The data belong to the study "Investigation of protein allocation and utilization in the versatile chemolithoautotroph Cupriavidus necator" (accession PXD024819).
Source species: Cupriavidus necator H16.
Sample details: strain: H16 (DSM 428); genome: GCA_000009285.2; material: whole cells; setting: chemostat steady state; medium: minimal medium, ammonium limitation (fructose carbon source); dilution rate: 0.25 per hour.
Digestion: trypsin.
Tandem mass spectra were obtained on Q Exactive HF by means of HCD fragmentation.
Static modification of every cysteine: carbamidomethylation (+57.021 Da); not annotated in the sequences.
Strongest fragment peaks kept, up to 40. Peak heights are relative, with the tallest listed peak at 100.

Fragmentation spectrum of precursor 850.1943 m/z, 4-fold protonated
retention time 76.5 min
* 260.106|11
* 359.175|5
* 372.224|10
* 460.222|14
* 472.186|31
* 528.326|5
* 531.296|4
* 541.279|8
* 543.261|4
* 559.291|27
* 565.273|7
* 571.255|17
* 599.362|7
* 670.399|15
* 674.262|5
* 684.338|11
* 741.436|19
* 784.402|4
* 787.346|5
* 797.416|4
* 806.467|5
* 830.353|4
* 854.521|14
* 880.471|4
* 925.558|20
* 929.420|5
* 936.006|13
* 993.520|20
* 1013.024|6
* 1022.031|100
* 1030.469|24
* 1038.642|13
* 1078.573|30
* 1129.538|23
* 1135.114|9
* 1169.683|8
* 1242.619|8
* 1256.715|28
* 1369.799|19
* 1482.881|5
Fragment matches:
260.11,internal-MQ
359.18,internal-VMQ
372.22,y4
460.22,b4
472.19,internal-PAGMD
528.33,y5
531.30,a5
541.28,b5-H2O
559.29,b5
571.26,internal-PAGMDV
599.36,y6
670.40,y7
741.44,y8
784.40,b8
806.47,y16++
854.52,y9
925.56,y10
936.01,y19++
993.52,y20++
1013.02,y21-H2O++
1022.03,y21++
1030.47,b10
1038.64,y11
1078.57,y22++
1129.54,b11
1135.11,y23++
1169.68,y12
1242.62,b12
1256.72,y13
1369.80,y14
1482.88,y15
Suggested sequence: TVMQVPAGMDVLLGN[Deamidated]GSDEIISMLALAAARPGAK - 0.98
Formula: C146H249N39O47S3
Calculated monoisotopic mass: 3396.7455 Da
Mass error: +0.8 ppm
Intensity explained: 91%
Cleavages seen: 22 of 33
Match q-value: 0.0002
Protein: Histidinol-phosphate aminotransferase (hisC, Q0K688)
Residues: 77-110
Taxon: Cupriavidus necator
Precursor neutral mass: 3396.748 Da